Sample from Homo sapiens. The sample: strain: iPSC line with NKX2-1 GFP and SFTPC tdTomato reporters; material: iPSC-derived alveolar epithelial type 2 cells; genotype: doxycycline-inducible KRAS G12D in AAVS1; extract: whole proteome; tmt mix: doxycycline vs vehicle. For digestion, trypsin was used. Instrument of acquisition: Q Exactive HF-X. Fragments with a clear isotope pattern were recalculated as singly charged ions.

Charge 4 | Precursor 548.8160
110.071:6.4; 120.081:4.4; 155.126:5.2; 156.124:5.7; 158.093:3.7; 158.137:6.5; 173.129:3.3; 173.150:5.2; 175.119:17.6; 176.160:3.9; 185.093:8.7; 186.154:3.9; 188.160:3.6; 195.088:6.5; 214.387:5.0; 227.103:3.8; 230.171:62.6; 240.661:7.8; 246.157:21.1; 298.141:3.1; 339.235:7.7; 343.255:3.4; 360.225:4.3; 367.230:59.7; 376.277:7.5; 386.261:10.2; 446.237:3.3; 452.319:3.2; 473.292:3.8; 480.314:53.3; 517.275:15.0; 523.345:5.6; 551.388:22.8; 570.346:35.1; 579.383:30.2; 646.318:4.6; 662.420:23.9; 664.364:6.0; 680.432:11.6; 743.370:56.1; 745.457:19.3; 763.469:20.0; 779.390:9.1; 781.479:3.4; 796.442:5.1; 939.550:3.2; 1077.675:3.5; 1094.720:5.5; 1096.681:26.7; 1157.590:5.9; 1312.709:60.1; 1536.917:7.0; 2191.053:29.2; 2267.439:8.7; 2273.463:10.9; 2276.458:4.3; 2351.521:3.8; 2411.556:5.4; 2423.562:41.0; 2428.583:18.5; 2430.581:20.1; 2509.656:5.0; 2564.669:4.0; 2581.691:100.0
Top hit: (tmt)-HLVTTVPK(tmt)DPEAAEAR - confident
Calculated mass: 2191.2367 Da; Precursor mass error: -0.8 ppm; Share of listed intensity explained: 56%; Cleavages seen: 12 of 15; Species: Homo sapiens; Stretches of unproven order: P7-D9, A13-E14
Ion assignments:
  110.071 imm H
  158.093 y1-NH3
  175.119 y1
  227.103 internal PE
  230.171 intact tag
  240.661 b2 2+
  246.157 y2
  298.141 internal PEA
  339.235 a1
  367.230 b1
  446.237 y4
  452.319 a2
  473.292 internal K(tmt)D
  480.314 b2
  517.275 y5
  551.388 a3
  570.346 internal PK(tmt)D
  579.383 b3
  646.318 y6
  662.420 b4-H2O
  680.432 b4
  743.370 y7
  763.469 b5-H2O
  781.479 b5
  796.442 internal PK(tmt)DPE
  1312.709 y10